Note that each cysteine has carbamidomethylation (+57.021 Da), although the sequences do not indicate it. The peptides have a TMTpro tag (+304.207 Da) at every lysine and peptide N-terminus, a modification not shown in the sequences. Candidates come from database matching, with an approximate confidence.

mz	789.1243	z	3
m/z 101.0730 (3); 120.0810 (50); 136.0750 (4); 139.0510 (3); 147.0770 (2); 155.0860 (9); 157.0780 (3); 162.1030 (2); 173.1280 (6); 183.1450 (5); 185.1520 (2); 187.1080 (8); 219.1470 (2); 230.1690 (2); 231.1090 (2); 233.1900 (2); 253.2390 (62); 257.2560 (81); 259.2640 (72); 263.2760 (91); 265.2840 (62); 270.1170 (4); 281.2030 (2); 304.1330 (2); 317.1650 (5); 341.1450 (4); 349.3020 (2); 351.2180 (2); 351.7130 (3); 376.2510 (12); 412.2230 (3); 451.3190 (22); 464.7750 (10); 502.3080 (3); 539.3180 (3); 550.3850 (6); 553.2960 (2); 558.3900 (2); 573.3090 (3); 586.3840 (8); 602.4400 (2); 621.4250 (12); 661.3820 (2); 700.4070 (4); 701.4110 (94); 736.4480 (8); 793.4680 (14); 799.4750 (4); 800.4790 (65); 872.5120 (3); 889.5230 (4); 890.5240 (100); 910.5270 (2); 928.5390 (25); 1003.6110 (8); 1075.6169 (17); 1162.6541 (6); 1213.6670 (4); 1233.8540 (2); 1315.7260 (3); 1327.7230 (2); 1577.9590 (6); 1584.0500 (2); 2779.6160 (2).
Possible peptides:
* APLDVQFSSLLPGDAVK (almost certain)
Mods: only the fixed ones | Chemical formula: C96[13C]14H179N21[15N]4O31 | Share of listed intensity explained: 48% | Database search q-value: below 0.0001 | Neutral mass: 2364.351 Da | Order taken from the database: P2-L3, S9-L10
Annotated peaks: 120.0810 -> immonium F; 341.1450 -> int PGDA; 376.2510 -> b1; 451.3190 -> y1; 502.3080 -> y7++; 550.3850 -> y2; 553.2960 -> int PLDVQ; 558.3900 -> a3; 586.3840 -> b3; 621.4250 -> y3; 701.4110 -> b4; 736.4480 -> y4; 793.4680 -> y5; 800.4790 -> b5; 872.5120 -> y6-H2O; 890.5240 -> y6; 910.5270 -> b6-H2O; 928.5390 -> b6; 1003.6110 -> y7; 1075.6169 -> b7; 1162.6541 -> b8

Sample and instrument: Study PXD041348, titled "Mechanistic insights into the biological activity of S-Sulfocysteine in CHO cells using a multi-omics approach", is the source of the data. Biological source: Cricetulus griseus. The sample: run type: fraction series; strain: CHO-K1 GS; material: cells; extract: tryptic peptides, high pH reversed-phase fraction; fraction: fraction 4. The proteins underwent trypsin digestion. The mass spectrometer used for acquisition was timsTOF Pro.